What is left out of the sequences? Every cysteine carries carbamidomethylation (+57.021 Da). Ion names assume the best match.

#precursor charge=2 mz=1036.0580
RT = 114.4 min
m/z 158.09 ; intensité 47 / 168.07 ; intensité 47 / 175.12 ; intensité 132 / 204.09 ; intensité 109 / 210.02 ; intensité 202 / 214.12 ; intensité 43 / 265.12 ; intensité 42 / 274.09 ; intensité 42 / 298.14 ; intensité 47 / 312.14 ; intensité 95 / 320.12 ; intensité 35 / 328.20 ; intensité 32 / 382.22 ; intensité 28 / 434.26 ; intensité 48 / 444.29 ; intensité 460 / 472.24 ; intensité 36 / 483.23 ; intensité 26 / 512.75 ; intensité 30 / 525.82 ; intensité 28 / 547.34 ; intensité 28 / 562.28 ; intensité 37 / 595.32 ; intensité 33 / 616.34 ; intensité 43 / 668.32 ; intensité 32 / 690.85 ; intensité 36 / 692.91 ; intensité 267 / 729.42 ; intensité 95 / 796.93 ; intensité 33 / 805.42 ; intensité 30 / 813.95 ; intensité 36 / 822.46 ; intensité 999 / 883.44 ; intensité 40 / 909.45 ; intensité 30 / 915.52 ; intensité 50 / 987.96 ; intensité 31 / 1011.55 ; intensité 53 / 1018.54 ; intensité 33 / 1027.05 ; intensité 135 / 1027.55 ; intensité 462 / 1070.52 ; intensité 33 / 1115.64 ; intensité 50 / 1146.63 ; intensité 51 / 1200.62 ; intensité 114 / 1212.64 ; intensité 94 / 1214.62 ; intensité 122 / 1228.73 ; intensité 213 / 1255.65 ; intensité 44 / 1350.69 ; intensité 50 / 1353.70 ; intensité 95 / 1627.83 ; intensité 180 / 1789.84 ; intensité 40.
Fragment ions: y1-NH3 at 158.09, y1 at 175.12, b2 at 214.12, y3-NH3 at 328.20, y4 at 444.29, y6 at 616.34, y13²⁺ at 692.91, y7 at 729.42, b16-H2O²⁺ at 805.42, y16-NH3²⁺ at 813.95, y16²⁺ at 822.46, y9 at 915.52, precursor-H2O²⁺ at 1027.05, precursor-NH3²⁺ at 1027.55, y11 at 1115.64, y12 at 1228.73, b16 at 1627.83
Proposed peptide: NVVDGSDRISLSVLGDVLGR
Confidence: firm
Mods: none; Error: -2.6 ppm; Intensity explained: 64%; Bond coverage: 10 of 19; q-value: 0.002; Protein: Alpha-2-macroglobulin isoform X1 (LOC106612536, A0ABM3FAW8); Residues: 956-975; Residues whose order the peaks leave open: N1-V2, V3-D4, G5-D7, S10-L11, S12-V13, G15-D16, V17-G19

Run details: Species of origin: Salmo salar. Sample details: material: blood plasma. Peptides were produced with trypsin as the protease. For these measurements the instrument was Q Exactive.